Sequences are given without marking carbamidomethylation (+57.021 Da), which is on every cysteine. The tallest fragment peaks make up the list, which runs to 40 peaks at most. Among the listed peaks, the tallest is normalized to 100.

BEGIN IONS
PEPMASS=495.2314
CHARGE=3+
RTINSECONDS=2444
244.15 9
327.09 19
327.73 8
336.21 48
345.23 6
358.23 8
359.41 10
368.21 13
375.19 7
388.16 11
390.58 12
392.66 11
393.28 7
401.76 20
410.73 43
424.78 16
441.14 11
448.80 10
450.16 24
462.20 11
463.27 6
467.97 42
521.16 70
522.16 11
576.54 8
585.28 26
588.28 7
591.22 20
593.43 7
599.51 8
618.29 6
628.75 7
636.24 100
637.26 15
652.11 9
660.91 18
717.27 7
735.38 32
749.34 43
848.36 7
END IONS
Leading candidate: YSHISM[+15.9949]LDYNPK, probability 99%
Mass error: -6.0 ppm; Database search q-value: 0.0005; Residues the ladder does not order: S2-H3, I4-S5, P11-K12
Peak annotations:
- 244.15: y2
- 358.23: y3
- 521.16: y4
- 636.24: y5
- 749.34: y6
- 375.19: y6^2+
- 448.80: y7^2+
- 660.91: y11^2+
- 441.14: y11^3+
- 388.16: b3
- 588.28: b5
- 735.38: b6
- 368.21: b6^2+
- 848.36: b7
- 424.78: b7^2+
- 618.29: y5-H2O
- 717.27: b6-H2O
- 522.16: y4 isotope
- 637.26: y5 isotope

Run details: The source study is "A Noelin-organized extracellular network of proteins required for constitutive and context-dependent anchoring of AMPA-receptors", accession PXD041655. The study's record names Mus musculus and Rattus norvegicus. The study asks how secreted Noelin (olfactomedin) proteins organize an extracellular network that anchors AMPA-type glutamate receptors. Solubilized brain membrane fractions from wild-type and Noelin knockout mice were affinity-purified with antibodies against Noelin-1, a His tag or the AMPA receptor subunits GluA1-4, and the co-purified proteins were identified by mass spectrometry. Proteins were proteolysed with trypsin. The fragmentation method was CID. MS2 resolution: low (0.5 m/z tolerance).